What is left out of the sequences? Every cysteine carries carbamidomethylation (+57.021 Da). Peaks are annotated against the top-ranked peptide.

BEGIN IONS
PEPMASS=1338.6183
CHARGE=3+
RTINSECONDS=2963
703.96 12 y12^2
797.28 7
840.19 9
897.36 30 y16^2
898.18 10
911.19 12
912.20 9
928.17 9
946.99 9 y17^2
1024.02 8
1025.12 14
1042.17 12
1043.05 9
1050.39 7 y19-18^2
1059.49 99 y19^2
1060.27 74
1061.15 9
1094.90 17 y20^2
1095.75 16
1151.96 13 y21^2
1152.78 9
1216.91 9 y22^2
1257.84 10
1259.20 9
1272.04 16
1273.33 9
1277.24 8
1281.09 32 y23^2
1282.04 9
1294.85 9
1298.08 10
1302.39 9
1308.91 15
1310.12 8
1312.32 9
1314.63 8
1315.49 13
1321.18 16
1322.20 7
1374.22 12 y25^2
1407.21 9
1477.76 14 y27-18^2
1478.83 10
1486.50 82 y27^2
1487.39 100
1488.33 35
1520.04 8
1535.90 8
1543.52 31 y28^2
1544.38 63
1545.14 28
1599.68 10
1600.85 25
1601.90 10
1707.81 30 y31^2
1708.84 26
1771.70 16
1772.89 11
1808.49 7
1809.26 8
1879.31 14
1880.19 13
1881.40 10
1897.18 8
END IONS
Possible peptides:
- QAEAAESQLNPQADEENAPQVNSSVETETNKDLEEAK (good)
Molecular formula: C163H261N47O71
Calculated monoisotopic mass: 4012.8257 Da
Mass error: +1.8 ppm
Matched intensity: 34%
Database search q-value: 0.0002
Observed mass: 4012.833 Da
Stretches of unproven order: Q1-E6, S7-L9, P11-Q12, A13-D14, P19-Q20, N22-V25, E26-K37

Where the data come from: The enzyme used for digestion was trypsin. For these spectra the fragmentation method was CID. MS2 resolution: low (0.5 m/z tolerance).